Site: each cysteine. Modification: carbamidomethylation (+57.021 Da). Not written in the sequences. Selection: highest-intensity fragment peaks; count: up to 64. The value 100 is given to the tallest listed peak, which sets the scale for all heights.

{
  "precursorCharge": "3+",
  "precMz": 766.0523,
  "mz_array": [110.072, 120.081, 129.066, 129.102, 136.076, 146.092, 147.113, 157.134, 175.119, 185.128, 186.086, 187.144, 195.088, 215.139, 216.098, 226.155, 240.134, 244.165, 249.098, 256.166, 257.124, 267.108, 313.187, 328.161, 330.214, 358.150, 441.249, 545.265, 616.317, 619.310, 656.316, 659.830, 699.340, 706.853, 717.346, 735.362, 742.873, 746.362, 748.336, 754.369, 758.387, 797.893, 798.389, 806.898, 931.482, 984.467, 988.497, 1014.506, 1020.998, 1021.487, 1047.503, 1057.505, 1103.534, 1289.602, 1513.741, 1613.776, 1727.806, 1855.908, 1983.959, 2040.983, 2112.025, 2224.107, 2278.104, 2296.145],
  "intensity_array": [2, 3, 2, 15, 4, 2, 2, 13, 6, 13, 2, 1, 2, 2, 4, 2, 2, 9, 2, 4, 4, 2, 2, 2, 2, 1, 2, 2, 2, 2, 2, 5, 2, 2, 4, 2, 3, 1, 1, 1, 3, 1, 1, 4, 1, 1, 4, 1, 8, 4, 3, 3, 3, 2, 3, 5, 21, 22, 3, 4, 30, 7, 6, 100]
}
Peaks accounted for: 175.119 is y1, 706.853 is y13²⁺, 806.898 is y15²⁺, 1727.806 is y16, 1855.908 is y17, 1983.959 is y18, 2040.983 is y19, 1020.998 is y19²⁺, 2112.025 is y20, 185.128 is b2, 256.166 is b3, 313.187 is b4, 441.249 is b5, 1047.503 is b10, 616.317 is y5-NH3, 758.387 is y7-NH3, 1014.506 is y10-NH3, 797.893 is y15-H2O²⁺, 798.389 is y15-NH3²⁺, 659.830 is b13-H2O²⁺, 717.346 is b14-NH3²⁺, 157.134 is a2, 2296.145 is precursor, 129.066 is int AG, 186.086 is int GQ, 216.098 is int QS, 257.124 is int AGQ, 328.161 is int AANA, 120.081 is imm(F), 136.076 is imm(Y)
Candidates, best first:
1. ALAGQKDEAYFAANAAAQSSRR 90%
Modifications: none | Chemical formula: C97H154N32O33 | Theoretical neutral mass: 2295.1356 Da | Precursor mass error: -0.2 ppm | Matched intensity: 73% | Backbone bonds with an ion: 9 of 21 | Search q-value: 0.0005

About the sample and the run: The sample derives from Brachypodium distachyon. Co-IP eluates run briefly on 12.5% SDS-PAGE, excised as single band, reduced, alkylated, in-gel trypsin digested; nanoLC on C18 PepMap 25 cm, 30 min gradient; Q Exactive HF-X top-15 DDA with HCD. Conditions of this sample: material: leaf; health: healthy; extract: co-immunoprecipitation eluate, in-gel trypsin digest. The protease used was trypsin. Note that fragments of known charge are reported as if singly charged.